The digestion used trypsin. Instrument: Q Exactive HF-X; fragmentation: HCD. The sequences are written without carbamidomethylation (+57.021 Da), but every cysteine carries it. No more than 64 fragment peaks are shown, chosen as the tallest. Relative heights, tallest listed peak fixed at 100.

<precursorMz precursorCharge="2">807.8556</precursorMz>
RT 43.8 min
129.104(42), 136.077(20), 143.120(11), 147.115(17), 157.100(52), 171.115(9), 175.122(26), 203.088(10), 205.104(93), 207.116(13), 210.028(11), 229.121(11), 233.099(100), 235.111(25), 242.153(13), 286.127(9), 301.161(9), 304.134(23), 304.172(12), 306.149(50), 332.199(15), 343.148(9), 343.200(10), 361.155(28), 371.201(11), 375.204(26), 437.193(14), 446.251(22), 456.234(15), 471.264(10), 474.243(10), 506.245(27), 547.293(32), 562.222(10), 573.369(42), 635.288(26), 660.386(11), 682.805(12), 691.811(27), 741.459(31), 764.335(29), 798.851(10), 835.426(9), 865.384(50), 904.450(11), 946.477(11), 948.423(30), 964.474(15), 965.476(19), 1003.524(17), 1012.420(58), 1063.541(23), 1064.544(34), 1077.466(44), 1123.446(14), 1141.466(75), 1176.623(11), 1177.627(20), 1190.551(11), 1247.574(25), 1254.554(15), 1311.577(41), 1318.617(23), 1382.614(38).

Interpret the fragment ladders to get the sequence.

Precursor at m/z 807.8556 and 2+, hence neutral mass 1613.697 Da.

y ions: C-terminus first, starting mass water plus a proton (19.018):
y1 175.122: +156.104 = R
y3 375.204: +200.082 = a mass that would fit A + E
y4 506.245: +131.041 = M
y5 635.288: +129.043 = E
y6 764.335: +129.047 = E
y7 865.384: +101.049 = T
y8 1012.420: +147.036 = M(+15.99)
y9 1141.466: +129.046 = E
y10 1254.554: +113.088 = L/I
y11 1311.577: +57.023 = G
y12 1382.614: +71.037 = A
Delta (MH+ - last y): 232.09 = a mass that would fit M + T

We read the b series from the N-terminus, starting from a proton (1.007):
b2 233.099: +232.092 = a mass that would fit M + T
b3 304.134: +71.035 = A
b4 361.155: +57.021 = G
b5 474.243: +113.088 = L/I

These singly charged ions give only part of the sequence: {232.092}AGLEM(ox)TEEM{200.082}R. Any L could be I.

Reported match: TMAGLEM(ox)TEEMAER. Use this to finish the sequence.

TM weighs 232.088, for the gap of 232.092.
AE weighs 200.080, for the gap of 200.082.
Its calculated mass is 1613.674 Da, and the precursor gives 1613.697.

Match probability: 0.99
Matched peaks: b2 233.099 | a2 205.104 | y9 1141.466 | y8 1012.420 | y7 865.384 | y9-CH4SO 1077.466 | y11 1311.577 | y12 1382.614 | y8-CH4SO 948.423 | y6 764.335 | b4 361.155 | y12++ 691.811 | y4 506.245 | y3 375.204 | y1 175.122 | y5 635.288 | y11-CH4SO 1247.574 | y12-CH4SO 1318.617 | b3 304.134 | a5 446.251 | b5-H2O 456.234 | y10 1254.554 | y9-H2O 1123.446 | internal AGL 242.153 | y12-H2O++ 682.805 | internal GL-CO 143.120 | internal AGLE 371.201 | y10-CH4SO 1190.551 | internal MA 203.088 | precursor-H2O++ 798.851 | b5 474.243 | internal GL 171.115 | b3-H2O 286.127 | b4-H2O 343.148
Further peaks fit a co-eluting peptide: YAAMIVENSESGITK, charge 2, m/z 806.91; its peaks: y1 147.115 | b2 235.111 | b3 306.149 | b4 437.193 | y8 835.426 | y9 964.474 | y10 1063.541 | y11 1176.623